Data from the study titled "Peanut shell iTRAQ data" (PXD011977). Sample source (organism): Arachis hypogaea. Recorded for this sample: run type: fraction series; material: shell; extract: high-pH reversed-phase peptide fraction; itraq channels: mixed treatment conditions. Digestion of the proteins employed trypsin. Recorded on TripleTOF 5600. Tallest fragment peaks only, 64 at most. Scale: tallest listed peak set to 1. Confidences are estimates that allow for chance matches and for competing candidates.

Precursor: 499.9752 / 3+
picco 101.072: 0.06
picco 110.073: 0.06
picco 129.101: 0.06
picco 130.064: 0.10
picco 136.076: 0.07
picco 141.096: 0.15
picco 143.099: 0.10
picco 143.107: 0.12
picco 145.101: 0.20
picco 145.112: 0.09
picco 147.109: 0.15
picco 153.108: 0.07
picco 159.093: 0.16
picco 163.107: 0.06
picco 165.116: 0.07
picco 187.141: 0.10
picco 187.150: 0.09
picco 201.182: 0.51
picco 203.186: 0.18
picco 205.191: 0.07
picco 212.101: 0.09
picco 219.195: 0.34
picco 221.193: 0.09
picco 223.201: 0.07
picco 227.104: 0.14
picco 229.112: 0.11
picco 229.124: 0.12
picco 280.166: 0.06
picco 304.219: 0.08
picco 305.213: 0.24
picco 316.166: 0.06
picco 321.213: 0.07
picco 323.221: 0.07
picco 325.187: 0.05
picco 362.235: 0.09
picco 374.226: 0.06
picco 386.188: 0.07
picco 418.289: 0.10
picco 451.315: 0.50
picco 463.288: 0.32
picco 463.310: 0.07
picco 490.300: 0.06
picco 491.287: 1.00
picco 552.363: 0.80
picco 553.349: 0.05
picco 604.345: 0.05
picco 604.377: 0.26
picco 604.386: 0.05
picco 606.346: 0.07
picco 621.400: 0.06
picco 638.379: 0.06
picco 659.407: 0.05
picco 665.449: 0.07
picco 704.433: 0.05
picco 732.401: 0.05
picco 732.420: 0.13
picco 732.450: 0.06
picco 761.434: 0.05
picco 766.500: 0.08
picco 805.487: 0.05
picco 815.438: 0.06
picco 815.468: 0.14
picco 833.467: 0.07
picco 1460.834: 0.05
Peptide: [+304.2054]-WLQTITK[+304.2054]
Certainty: almost certain, 99%
Modified residues: an iTRAQ 8-plex tag on the N-terminus and an iTRAQ 8-plex tag on K7 | Formula: C56[13C]14H116N16[15N]2O17 | Explained intensity: 46% | Bonds covered: 6 of 6 | Order not fixed by the main ion series: none
Labelled peaks: immonium Q = 101.072, immonium W = 159.093, intact tag = 305.213, y(1) = 451.315, a(1) = 463.288, b(1) = 491.287, y(2) = 552.363, b(2) = 604.377, y(3) = 665.449, a(3) = 704.433, b(3) = 732.420, y(4) = 766.500, a(4) = 805.487, b(4)-H2O = 815.468, b(4) = 833.467